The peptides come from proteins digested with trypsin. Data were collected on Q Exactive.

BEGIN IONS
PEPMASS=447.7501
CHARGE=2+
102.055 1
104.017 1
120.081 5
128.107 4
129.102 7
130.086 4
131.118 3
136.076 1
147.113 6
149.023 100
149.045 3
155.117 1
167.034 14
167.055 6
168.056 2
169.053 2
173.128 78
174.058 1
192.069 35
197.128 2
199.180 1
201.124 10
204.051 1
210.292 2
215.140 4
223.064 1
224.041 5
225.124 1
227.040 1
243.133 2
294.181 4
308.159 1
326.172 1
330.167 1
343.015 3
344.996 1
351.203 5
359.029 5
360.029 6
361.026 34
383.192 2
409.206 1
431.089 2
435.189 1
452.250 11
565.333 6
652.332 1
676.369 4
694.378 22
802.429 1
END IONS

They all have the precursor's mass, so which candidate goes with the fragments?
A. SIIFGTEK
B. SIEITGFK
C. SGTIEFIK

Select B (SIEITGFK).

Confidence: secure
Fragment ions: a2 = 173.13; y6 = 694.38; y4 = 452.25; b2 = 201.12; y1-H2O = 129.10; y1 = 147.11; y5 = 565.33; imm(F) = 120.08; y3 = 351.20; y2 = 294.18; y6-H2O = 676.37; y1-NH3 = 130.09; b3 = 330.17; imm(E) = 102.06